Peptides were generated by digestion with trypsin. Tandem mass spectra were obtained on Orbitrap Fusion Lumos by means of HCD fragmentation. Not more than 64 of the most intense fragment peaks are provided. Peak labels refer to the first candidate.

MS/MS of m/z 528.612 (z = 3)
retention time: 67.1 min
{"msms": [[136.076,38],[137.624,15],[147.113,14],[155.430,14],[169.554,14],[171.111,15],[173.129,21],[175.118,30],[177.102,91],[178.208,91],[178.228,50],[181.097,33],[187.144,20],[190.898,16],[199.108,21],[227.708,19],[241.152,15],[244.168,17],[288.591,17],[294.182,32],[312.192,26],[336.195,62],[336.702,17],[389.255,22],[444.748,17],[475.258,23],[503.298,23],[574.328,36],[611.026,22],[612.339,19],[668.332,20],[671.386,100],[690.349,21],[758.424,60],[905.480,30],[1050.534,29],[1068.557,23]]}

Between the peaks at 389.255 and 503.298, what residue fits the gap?
For a gap of 114.043, the match is asparagine (N), with residue mass 114.043.

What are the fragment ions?
  136.076 Imm-Y
  147.113 y1+
  177.102 a2+
  181.097 internal PT-H2O
  199.108 internal PT
  294.182 internal PTI-H2O
  312.192 internal PTI
  336.195 y5++
  389.255 y2+
  475.258 internal PTIY
  503.298 y3+
  574.328 y4+
  671.386 y5+
  758.424 y6+
  905.480 y7+
  1050.534 y8-H2O+
  1068.557 y8+

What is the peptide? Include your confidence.
GFPTIYFSPANK[GG]K (90%); GFPTIYFSPANKK[GG] (5%)
The fragments leave the site open.

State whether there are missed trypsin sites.
The peptide contains none.

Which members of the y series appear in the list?
y1, y2, y3, y4, y5, y6, y7 and y8.